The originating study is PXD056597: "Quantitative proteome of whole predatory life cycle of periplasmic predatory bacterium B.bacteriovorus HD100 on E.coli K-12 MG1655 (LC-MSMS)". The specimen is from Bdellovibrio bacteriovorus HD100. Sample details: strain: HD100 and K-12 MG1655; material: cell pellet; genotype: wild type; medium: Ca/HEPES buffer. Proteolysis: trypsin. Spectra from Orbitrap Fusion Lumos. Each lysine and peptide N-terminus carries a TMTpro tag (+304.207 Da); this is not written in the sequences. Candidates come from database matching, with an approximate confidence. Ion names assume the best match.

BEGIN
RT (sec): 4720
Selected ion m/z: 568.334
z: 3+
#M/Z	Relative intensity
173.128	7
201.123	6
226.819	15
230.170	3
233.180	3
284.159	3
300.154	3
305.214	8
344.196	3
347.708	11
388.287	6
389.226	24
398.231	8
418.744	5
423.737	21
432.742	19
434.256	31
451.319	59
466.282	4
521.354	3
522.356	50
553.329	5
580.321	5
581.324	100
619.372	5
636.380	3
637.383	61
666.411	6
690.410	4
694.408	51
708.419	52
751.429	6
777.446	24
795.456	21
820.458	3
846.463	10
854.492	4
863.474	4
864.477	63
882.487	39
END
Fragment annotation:
581.32 → b2
864.48 → b5-H2O
637.38 → y3
451.32 → y1
708.42 → y4
694.41 → b3
522.36 → y2
882.49 → b5
434.26 → b1
777.45 → b4-H2O
795.46 → b4
305.21 → tag ion
173.13 → internal SI-CO
201.12 → internal SI
666.41 → a3
553.33 → a2
619.37 → y3-H2O
854.49 → a5
690.41 → y4-H2O
300.15 → internal IAD
Proposed peptide: EFLTSIADAK
Estimated probability: 99%
Alternatives: -
Mods: only the fixed ones | Chemical formula: C65[13C]14H129N13[15N]4O23 | Calculated monoisotopic mass: 1701.9798 Da | Bond coverage: 9 of 9 | From protein: DUF4340 domain-containing protein (Bd1026, Q6MP40) | Taxon: Bdellovibrio bacteriovorus | Observed mass: 1701.980 Da